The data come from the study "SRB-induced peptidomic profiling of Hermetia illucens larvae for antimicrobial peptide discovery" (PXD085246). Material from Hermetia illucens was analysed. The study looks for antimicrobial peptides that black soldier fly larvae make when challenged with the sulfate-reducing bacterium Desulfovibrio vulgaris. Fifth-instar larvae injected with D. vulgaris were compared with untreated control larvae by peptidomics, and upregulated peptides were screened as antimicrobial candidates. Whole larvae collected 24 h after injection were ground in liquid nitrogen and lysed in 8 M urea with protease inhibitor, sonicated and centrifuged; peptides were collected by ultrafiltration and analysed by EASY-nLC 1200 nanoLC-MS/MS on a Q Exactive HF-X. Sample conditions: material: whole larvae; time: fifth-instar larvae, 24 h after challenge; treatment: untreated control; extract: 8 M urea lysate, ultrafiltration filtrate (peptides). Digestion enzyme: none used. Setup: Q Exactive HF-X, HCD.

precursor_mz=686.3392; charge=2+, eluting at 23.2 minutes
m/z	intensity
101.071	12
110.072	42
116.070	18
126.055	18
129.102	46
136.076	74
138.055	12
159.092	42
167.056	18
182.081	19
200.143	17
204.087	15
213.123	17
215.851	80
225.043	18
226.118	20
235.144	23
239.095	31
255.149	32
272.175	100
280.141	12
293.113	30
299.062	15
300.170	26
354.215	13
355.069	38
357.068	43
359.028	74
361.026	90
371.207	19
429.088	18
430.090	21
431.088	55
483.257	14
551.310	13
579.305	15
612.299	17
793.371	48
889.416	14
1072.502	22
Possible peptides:
- WIAAHPQKEEY | 0.90
Modified residues: none; Elemental formula: C64H90N16O18; Intensity explained: 42%; Source protein: Pupal cuticle protein Edg-78E (HERILL_LOCUS13156, A0A7R8V1D0); Position in protein: 114-124; Taxon: Hermetia illucens; Order not fixed by the main ion series: W1-I2, A4-H5, P6-E10
Ions assigned: {"182.081": "y1", "793.371": "y6", "1072.502": "y9", "300.170": "b2", "371.207": "b3", "579.305": "b5", "293.113": "y2-H2O", "272.175": "a2", "551.310": "a5", "280.141": "internal-AAH", "354.215": "internal-PQK", "483.257": "internal-PQKE", "612.299": "internal-PQKEE", "101.071": "imm. Q", "110.072": "imm. H", "136.076": "imm. Y", "159.092": "imm. W"}